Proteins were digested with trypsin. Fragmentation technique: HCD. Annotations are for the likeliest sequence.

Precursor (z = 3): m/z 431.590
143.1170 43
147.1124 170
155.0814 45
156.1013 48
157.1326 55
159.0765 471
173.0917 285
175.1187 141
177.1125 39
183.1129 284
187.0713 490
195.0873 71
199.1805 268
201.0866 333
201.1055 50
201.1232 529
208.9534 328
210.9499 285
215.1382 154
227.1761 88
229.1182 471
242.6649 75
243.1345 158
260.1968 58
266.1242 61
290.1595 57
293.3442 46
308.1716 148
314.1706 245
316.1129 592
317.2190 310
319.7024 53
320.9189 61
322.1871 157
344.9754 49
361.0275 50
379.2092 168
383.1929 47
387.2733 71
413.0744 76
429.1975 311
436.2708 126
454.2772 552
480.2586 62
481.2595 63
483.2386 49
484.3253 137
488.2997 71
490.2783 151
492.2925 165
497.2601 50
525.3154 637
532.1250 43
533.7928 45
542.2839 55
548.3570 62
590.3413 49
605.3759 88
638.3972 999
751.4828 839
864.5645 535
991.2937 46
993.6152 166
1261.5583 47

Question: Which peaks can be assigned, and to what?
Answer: 147.1124 y1+ +K | 260.1968 y2+ +L | 317.2190 y3+ +G | 454.2772 y4+ +H | 525.3154 y5+ +A | 638.3972 y6+ +L | 319.7024 y6++ | 751.4828 y7+ +L | 864.5645 y8+ +L | 993.6152 y9+ +E | 590.3413 y11++ +DA | 229.1182 b2+ +LD | 429.1975 b4+ +AE | 542.2839 b5+ +L | 488.2997 y9-H2O++ | 201.1232 a2+ | 159.0765 DA-CO internal | 173.0917 AE-CO internal | 187.0713 DA internal | 195.0873 HG internal | 199.1805 LL-CO internal | 201.0866 AE internal | 215.1382 EL-CO internal | 227.1761 LL internal | 243.1345 EL internal | 266.1242 AHG internal | 308.1716 HGL internal | 314.1706 AEL internal | 316.1129 DAE internal | 322.1871 LAH internal | 379.2092 LAHG internal

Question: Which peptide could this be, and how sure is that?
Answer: LDAELLLAHGLK [99%]

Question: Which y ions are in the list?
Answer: y1, y2, y3, y4, y5, y6, y7, y8, y9 and y11.

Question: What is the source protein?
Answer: Release factor glutamine methyltransferase (prmC, A0A162GVE0, Bdellovibrio bacteriovorus), residues 24 to 35.

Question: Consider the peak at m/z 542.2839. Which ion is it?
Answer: m/z 542.2839 = b5+; the first 5 residues (LDAEL), charge 1+.